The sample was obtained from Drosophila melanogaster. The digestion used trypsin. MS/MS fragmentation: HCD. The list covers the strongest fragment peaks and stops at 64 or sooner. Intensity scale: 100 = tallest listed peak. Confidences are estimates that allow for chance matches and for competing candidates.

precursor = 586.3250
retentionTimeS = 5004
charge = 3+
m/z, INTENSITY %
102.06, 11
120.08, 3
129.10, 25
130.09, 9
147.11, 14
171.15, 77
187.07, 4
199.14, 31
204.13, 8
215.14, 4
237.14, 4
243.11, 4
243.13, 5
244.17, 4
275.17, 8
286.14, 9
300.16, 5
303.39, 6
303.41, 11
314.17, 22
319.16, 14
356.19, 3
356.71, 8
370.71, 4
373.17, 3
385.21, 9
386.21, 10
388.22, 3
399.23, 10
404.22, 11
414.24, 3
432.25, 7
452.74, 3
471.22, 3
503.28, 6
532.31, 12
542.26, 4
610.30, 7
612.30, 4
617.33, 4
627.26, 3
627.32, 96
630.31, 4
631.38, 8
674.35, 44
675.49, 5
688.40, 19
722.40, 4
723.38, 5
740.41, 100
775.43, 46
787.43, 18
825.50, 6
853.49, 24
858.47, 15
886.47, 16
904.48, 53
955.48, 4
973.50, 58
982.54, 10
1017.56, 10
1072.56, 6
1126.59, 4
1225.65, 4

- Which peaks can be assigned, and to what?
  y1 +K = 147.11 | y3 +GA = 275.17 | y4 +E = 404.22 | y5 +K = 532.31 | y6 +V = 631.38 | y7 +G = 688.40 | y8 +S = 775.43 | y8(2+) = 388.22 | y9 +E = 904.48 | y9(2+) = 452.74 | y10 +I = 1017.56 | b5 = 627.32 | b6 +L = 740.41 | b6(2+) = 370.71 | b7 +I = 853.49 | b8 +E = 982.54 | b10 +SG = 1126.59 | b11 +V = 1225.65 | y1-18 = 129.10 | y1-17 = 130.09 | y4-18 = 386.21 | y9-18 = 886.47 | b5-17 = 610.30 | b6-18 = 722.40 | b6-17 = 723.38 | a7 = 825.50 | int EG = 187.07 | int IE-28 = 215.14 | int IE = 243.13 | int ESGV = 373.17 | int GVKE = 414.24 | E immonium = 102.06

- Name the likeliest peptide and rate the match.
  {"QRINDLIESGVKEGAK": 0.99}

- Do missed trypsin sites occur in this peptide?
  Yes; the enzyme missed 2, after R2 and K12.

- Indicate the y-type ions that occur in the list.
  y1, y3, y4, y5, y6, y7, y8, y9 and y10.

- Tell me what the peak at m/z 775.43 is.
  m/z 775.43 is identified as y8, representing the last 8 residues (SGVKEGAK), charge 1+.

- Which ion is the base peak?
  Peak m/z 740.41 -> b6: the first 6 residues (QRINDL), charge 1+.